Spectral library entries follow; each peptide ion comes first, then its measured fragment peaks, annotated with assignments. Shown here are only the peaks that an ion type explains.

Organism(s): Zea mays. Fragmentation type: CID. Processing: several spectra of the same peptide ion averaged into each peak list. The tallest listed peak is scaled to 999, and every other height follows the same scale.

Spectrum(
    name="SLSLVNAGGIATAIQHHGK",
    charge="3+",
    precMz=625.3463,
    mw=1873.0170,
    masses=[1260.66, 1189.63, 1132.61, 962.50, 891.47, 837.44, 828.94, 828.44, 793.93, 790.42, 737.39, 728.88, 719.38, 687.85, 679.35, 630.83, 606.30, 595.32, 500.30, 478.24, 401.23, 383.22, 341.19, 300.12, 288.15, 270.14],
    heights=[60, 147, 105, 505, 314, 999, 148, 88, 312, 249, 785, 122, 183, 931, 115, 300, 196, 289, 80, 134, 129, 204, 122, 85, 202, 148],
    label=["y13", "y12", "y11", "y9", "y8", "y17++", "y17-NH3++", "y17-H2O++", "y16++", "y7", "y15++", "y15-NH3++", "y6", "y14++", "y14-NH3++", "y13++", "y5", "y12++", "b5", "y4", "b4", "b4-H2O", "y3", "internal NAGG", "b3", "b3-H2O"]
)
Estimated probability: 99%

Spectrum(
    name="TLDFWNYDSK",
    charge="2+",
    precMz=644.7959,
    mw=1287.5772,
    masses=[1187.52, 1074.44, 959.41, 812.35, 626.27, 609.25, 563.21, 512.23, 477.23, 449.24, 349.17, 330.16, 301.12, 234.14, 215.13, 187.14],
    heights=[65, 999, 406, 587, 487, 70, 115, 206, 81, 98, 110, 285, 72, 49, 125, 99],
    label=["y9", "y8", "y7", "y6", "y5", "y5-NH3", "internal DFWN", "y4", "b4", "a4", "y3", "b3", "internal WN", "y2", "b2", "a2"]
)
Estimated probability: 99%

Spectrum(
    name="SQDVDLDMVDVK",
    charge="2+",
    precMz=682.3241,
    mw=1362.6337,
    masses=[1148.54, 1034.50, 1033.50, 934.43, 819.42, 706.33, 673.80, 638.80, 592.30, 591.31, 573.31, 528.18, 461.16, 460.27, 343.19, 331.12, 330.13, 314.09, 246.17, 244.09],
    heights=[999, 312, 293, 895, 658, 564, 206, 93, 165, 211, 172, 103, 132, 130, 136, 204, 210, 214, 100, 159],
    label=["y10", "y9 iso1", "y9", "y8", "y7", "y6", "precursor-NH3++", "y11++", "y5 iso1", "y5", "y5-H2O", "b5-NH3", "internal DMVD", "y4", "y3-H2O", "b3", "internal DVD", "b3-NH3", "y2", "internal QD"]
)
Estimated probability: 99%

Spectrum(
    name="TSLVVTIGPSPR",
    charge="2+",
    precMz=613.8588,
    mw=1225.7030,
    masses=[1038.61, 925.53, 826.47, 808.45, 771.46, 727.40, 696.43, 626.36, 601.36, 583.33, 513.27, 401.24, 302.17, 284.16],
    heights=[78, 285, 999, 110, 183, 887, 95, 141, 96, 144, 767, 122, 152, 420],
    label=["y10", "y9", "y8", "y8-H2O", "b8", "y7", "b7-H2O", "y6", "b6", "b6-H2O", "y5", "b4", "b3", "b3-H2O"]
)
Estimated probability: 99%

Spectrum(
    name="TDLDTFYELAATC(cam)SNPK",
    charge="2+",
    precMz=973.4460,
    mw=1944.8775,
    masses=[1253.57, 1169.52, 1098.49, 1090.51, 985.41, 964.93, 964.44, 961.46, 856.36, 848.38, 777.35, 706.31, 693.30, 675.29, 605.26, 546.23, 445.19, 344.15],
    heights=[307, 219, 258, 387, 262, 277, 136, 426, 253, 941, 999, 452, 319, 473, 231, 306, 335, 137],
    label=["y11", "b10", "b9", "y10", "b8", "precursor-NH3++", "precursor-H2O++", "y9", "b7", "y8", "y7", "y6", "b6", "b6-H2O", "y5", "b5", "b4", "internal DLD"]
)
Estimated probability: 99%

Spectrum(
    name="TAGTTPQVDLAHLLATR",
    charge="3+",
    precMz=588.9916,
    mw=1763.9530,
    masses=[1108.64, 1010.56, 1009.57, 894.54, 796.94, 788.43, 781.46, 717.89, 710.43, 667.38, 618.85, 610.34, 582.98, 573.37, 355.72],
    heights=[238, 65, 247, 207, 327, 214, 279, 182, 266, 999, 113, 129, 152, 265, 249],
    label=["y10", "y9 iso1", "y9", "y8", "y15++", "y15-NH3++", "y7", "y13++", "y6", "y12++", "y11++", "y11-NH3++", "precursor-H2O+++", "y5", "y6++"]
)
Estimated probability: 99%